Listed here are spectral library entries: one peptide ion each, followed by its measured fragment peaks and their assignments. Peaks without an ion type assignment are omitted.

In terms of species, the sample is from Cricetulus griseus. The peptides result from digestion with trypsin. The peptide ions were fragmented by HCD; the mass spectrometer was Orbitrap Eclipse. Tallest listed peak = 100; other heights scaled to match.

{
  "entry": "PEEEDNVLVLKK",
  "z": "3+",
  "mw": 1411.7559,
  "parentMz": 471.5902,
  "peakList": [[147.112, 22, "y1"], [185.164, 26, "int. VL-CO"], [199.107, 15, "a2"], [213.159, 24, "int. VL"], [227.102, 21, "b2"], [230.076, 6, "int. DN"], [241.083, 5, "int. EE-H2O"], [242.186, 34, "int. LK"], [244.184, 6, "y4 2+"], [257.197, 10, "y2-H2O"], [259.093, 4, "int. EE"], [275.207, 40, "y2"], [300.726, 15, "y5 2+"], [326.245, 4, "int. LVL"], [341.256, 4, "int. VLK"], [350.260, 4, "y6 2+"], [356.145, 21, "b3"], [388.291, 42, "y3"], [485.188, 27, "b4"], [487.359, 82, "y4"], [582.203, 11, "b5-H2O"], [600.214, 45, "b5"], [600.443, 100, "y5"], [649.351, 5, "y11-H2O 2+"], [686.266, 5, "a6"], [696.246, 10, "b6-H2O"], [697.229, 31, "b6-NH3"], [699.513, 8, "y6"], [714.256, 74, "b6"], [785.333, 8, "a7"], [795.319, 4, "b7-H2O"], [796.298, 9, "b7-NH3"], [813.325, 39, "b7"]]
}
Confidence: 0.99

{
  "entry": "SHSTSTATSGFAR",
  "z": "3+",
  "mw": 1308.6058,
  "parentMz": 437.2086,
  "peakList": [[145.061, 8, "int. SG"], [171.077, 10, "int. ST-H2O"], [173.092, 10, "int. TA"], [175.119, 43, "y1"], [189.087, 15, "int. ST"], [197.104, 10, "a2"], [225.098, 64, "b2"], [246.155, 13, "y2"], [346.180, 14, "y7-H2O 2+"], [393.225, 27, "y3"], [413.175, 17, "b4"], [450.246, 78, "y4"], [482.204, 13, "b5-H2O"], [537.278, 100, "y5"], [583.244, 27, "b6-H2O"], [601.261, 14, "b6"], [638.325, 55, "y6"], [654.281, 20, "b7-H2O"], [672.299, 11, "b7"], [755.331, 13, "b8-H2O"]]
}
Confidence: 0.99

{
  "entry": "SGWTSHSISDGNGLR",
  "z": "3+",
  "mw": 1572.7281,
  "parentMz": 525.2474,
  "peakList": [[159.091, 100, "Imm-W"], [175.119, 21, "y1"], [201.124, 9, "int. SI"], [203.067, 9, "int. SD"], [225.098, 19, "int. SH"], [244.108, 7, "int. GW"], [326.146, 8, "int. TSH"], [331.139, 7, "b3"], [345.227, 8, "y3"], [413.180, 7, "int. TSHS"], [516.288, 41, "y5"], [519.262, 15, "y10-H2O 2+"], [528.265, 37, "y10 2+"], [562.777, 9, "y11-H2O 2+"], [571.780, 17, "y11 2+"], [613.302, 13, "y6-H2O"], [622.304, 52, "y12 2+"], [631.315, 23, "y6"], [706.335, 7, "y13-H2O 2+"], [706.835, 11, "y13-NH3 2+"], [715.345, 22, "y13 2+"], [718.342, 72, "y7"], [743.315, 7, "b7"], [831.432, 19, "y8"], [918.463, 48, "y9"]]
}
Confidence: 0.99

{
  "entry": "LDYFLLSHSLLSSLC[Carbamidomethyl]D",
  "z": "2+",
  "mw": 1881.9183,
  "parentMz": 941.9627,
  "peakList": [[201.123, 5, "a2"], [229.118, 4, "b2"], [274.122, 10, "int. LC[Carbamidomethyl]"], [276.065, 10, "y2-H2O"], [294.075, 100, "y2"], [361.153, 4, "int. SLC[Carbamidomethyl]"], [392.182, 7, "b3"], [407.157, 9, "y3"], [426.166, 3, "int. DYF"], [448.188, 4, "int. SSLC[Carbamidomethyl]"], [494.192, 4, "y4"], [538.776, 4, "b9 2+"], [581.221, 5, "y5"], [624.341, 3, "a5"], [652.345, 7, "b5"], [765.422, 3, "b6"], [961.509, 3, "a8"], [971.500, 4, "b8-H2O"], [989.498, 5, "b8"], [1058.527, 6, "b9-H2O"], [1076.533, 15, "b9"], [1118.498, 3, "y10"], [1171.612, 11, "b10-H2O"], [1189.621, 24, "b10"], [1231.601, 4, "y11"], [1284.678, 3, "b11-H2O"], [1302.701, 23, "b11"], [1371.725, 10, "b12-H2O"], [1372.730, 10, "b12-H2O iso1"], [1389.716, 7, "b12"], [1458.757, 13, "b13-H2O"], [1476.774, 4, "b13"], [1477.777, 4, "b13 iso1"], [1571.848, 11, "b14-H2O"], [1589.849, 3, "b14"], [1590.849, 4, "b14 iso1"]]
}
Confidence: 0.99

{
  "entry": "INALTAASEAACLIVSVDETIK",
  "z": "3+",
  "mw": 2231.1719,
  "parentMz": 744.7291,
  "peakList": [[185.165, 6, "int. IV-CO"], [213.160, 5, "int. IV"], [227.173, 4, "int. LI"], [228.134, 24, "b2"], [299.172, 32, "b3"], [361.245, 11, "y3"], [412.257, 6, "b4"], [490.285, 11, "y4"], [584.333, 5, "b6"], [605.317, 20, "y5"], [637.366, 7, "b7-H2O"], [638.349, 5, "b7-NH3"], [655.376, 5, "b7"], [704.383, 26, "y6"], [724.391, 6, "b8-H2O"], [791.411, 86, "y7"], [871.440, 11, "b9"], [872.464, 7, "y8-H2O"], [890.482, 100, "y8"], [942.482, 13, "b10"], [995.514, 4, "b11-H2O"], [1003.563, 44, "y9"], [1013.515, 7, "b11"], [1098.539, 8, "b12-H2O"], [1099.511, 5, "b12-NH3"], [1116.533, 19, "b12"], [1219.665, 13, "y11"], [1229.629, 7, "b13"], [1290.693, 6, "y12"]]
}
Confidence: 0.99